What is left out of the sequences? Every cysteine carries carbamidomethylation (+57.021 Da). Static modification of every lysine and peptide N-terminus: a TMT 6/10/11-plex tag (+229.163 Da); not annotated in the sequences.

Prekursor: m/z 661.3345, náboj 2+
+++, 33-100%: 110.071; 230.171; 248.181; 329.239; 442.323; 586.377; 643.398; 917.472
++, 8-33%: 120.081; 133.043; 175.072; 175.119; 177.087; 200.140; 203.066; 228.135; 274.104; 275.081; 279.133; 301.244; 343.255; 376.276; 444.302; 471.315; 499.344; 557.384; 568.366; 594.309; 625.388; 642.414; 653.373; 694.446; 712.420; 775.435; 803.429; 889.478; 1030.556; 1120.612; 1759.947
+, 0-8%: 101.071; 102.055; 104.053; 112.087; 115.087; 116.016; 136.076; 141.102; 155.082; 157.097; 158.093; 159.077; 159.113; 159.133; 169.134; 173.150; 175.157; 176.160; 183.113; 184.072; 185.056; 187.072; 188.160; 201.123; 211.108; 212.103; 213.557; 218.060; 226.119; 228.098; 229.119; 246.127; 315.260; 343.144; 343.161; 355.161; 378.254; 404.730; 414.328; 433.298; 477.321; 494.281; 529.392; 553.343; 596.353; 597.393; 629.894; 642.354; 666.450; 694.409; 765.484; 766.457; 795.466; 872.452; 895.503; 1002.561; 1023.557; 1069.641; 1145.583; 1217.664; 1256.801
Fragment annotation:
177.087 y2
329.239 b1
442.323 b2
499.344 b3
586.377 b4
643.398 b5
803.429 b6
917.472 b7
1030.556 b8
1145.583 b9
159.077 y2-H2O
274.104 y3-H2O
568.366 b4-H2O
625.388 b5-H2O
301.244 a1
414.328 a2
775.435 a6
889.478 a7
1002.561 a8
343.161 internal-NLD
133.043 imm. C(cam)
230.171 tag ion
Suggested sequence: VIGSGCNLDSA
Confidence: 99%
Modified residues: only the fixed ones
Calculated mass: 1320.6547 Da
Mass error: -0.2 ppm
Matched intensity: 49%
Bond coverage: 9 of 10
Termini: one end was not made by the enzyme
Residues whose order the peaks leave open: S10-A11

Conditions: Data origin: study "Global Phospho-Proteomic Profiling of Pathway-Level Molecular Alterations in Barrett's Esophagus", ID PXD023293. organism=Homo sapiens. Sample conditions: material: esophageal biopsy; multiplexed: Barrett's esophagus, paired adjacent normal and non-Barrett's control biopsies. The protein sample was treated with trypsin for digestion. Instrument for these spectra: Q Exactive HF-X. The software merged each recognised isotope cluster into one peak at charge 1.